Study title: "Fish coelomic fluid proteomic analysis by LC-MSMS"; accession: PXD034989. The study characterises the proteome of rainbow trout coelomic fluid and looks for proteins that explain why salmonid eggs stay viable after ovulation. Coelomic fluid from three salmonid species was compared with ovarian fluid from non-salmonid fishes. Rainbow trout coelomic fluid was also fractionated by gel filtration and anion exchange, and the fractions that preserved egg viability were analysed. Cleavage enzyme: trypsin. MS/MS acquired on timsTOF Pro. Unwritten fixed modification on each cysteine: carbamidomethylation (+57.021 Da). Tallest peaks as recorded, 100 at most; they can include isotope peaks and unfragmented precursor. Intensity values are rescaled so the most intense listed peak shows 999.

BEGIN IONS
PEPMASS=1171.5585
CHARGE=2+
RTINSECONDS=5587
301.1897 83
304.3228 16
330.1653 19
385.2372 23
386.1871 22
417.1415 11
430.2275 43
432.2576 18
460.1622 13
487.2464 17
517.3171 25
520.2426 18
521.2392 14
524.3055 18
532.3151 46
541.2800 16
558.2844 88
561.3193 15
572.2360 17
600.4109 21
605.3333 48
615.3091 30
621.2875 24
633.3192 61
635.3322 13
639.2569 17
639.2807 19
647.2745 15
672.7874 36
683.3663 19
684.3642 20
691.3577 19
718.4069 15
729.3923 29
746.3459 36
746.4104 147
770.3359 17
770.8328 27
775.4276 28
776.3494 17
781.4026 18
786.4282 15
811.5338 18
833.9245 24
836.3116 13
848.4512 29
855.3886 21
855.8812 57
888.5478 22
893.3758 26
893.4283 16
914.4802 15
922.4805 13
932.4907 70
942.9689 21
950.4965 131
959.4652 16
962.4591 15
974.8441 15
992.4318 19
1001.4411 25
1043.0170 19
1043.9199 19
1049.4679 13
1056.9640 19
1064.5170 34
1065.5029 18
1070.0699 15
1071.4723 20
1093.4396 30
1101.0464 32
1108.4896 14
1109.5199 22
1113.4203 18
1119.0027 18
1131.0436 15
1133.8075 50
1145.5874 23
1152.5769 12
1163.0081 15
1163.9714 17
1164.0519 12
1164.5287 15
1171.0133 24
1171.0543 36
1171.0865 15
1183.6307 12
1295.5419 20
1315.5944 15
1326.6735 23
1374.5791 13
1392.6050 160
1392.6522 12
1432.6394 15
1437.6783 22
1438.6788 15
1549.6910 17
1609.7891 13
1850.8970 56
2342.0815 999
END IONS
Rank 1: DVGFTILGFPCNQFGMQEPGK
Conf.: 0.90
Lower-ranked matches: none
Formula: C105H156N26O31S2 | Theoretical neutral mass: 2341.0871 Da | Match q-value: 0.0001 | Precursor neutral mass: 2341.102 Da
Fragment ions: 301.1897 -> y3; 430.2275 -> y4; 520.2426 -> b5; 558.2844 -> y5; 615.3091 -> b6-H2O; 633.3192 -> b6; 639.2807 -> y11-H2O^2+; 718.4069 -> a7; 746.3459 -> y7; 746.4104 -> b7; 770.3359 -> y13^2+; 770.8328 -> y13^2+ 13C; 855.3886 -> y15^2+; 893.4283 -> y8; 932.4907 -> b9-H2O; 950.4965 -> b9; 962.4591 -> y17^2+; 1064.5170 -> y19^2+; 1295.5419 -> y11; 1374.5791 -> y12-H2O; 1392.6050 -> y12; 1432.6394 -> b13-NH3; 2342.0815 -> precursor